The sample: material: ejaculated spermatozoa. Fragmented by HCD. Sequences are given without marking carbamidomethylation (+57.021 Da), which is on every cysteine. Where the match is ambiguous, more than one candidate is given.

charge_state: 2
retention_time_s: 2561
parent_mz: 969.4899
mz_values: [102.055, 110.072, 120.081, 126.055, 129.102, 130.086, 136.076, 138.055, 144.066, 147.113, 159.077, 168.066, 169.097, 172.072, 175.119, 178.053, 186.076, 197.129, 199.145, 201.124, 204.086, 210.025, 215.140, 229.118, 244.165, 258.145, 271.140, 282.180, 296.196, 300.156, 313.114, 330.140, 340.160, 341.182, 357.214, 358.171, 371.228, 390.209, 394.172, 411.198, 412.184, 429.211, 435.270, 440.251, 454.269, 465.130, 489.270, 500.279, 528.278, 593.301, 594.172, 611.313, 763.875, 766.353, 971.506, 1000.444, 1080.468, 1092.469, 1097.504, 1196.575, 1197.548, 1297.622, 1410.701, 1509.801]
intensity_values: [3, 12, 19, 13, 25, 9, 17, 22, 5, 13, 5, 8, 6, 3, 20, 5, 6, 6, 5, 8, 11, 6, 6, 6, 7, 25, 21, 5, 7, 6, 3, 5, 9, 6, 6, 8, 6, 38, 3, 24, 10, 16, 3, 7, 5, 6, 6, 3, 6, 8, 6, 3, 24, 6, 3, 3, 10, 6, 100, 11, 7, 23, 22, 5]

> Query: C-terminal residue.
Arginine (R).

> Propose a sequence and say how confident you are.
[+43.0058]-VTNAVITVPAYFNDSQR (0.99)

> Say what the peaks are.
- 120.08: Imm-F
- 136.08: Imm-Y
- 169.10: int(PA)
- 175.12: y1
- 197.13: int(VP)
- 201.12: int(TV)
- 215.14: int(IT)
- 340.16: b3-H2O
- 358.17: b3
- 390.21: y3
- 411.20: b4-H2O
- 412.18: b4-NH3
- 429.21: b4
- 528.28: b5
- 766.35: y6
- 1000.44: y8
- 1080.47: y9-NH3
- 1097.50: y9
- 1196.58: y10
- 1297.62: y11
- 1410.70: y12